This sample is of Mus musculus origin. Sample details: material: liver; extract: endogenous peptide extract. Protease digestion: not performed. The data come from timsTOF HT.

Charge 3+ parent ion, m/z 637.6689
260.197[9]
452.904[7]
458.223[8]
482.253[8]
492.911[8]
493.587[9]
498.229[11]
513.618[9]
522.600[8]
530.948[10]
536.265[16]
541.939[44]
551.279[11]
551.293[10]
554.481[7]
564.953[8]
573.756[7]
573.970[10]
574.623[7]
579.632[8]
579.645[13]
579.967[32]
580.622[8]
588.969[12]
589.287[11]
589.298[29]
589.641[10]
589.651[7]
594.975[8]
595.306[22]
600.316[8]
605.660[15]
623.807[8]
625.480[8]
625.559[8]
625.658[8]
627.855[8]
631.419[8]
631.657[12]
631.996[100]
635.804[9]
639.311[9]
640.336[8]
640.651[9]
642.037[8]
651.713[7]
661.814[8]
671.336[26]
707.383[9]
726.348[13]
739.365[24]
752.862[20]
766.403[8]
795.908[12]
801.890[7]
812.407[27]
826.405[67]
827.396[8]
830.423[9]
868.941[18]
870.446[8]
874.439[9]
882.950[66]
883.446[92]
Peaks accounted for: 260.197: y(2), 707.383: y(11)(2+), 498.229: b(4), 826.405: b(7), 671.336: b(11)(2+), 752.862: b(12)(2+), 882.950: b(14)(2+), 874.439: b(14)-NH3(2+), 631.657: parent-H2O(3+), 631.996: parent-NH3(3+), 883.446: b(14)(2+) iso1
Putative peptide: PREDRATWKSNYFLK
ID confidence: very likely
Modified residues: none
Formula: C87H131N25O24
Share of listed intensity explained: 41%
Neutral mass: 1909.985 Da
Residues whose order the peaks leave open: P1-D4, R5-T7, W8-N11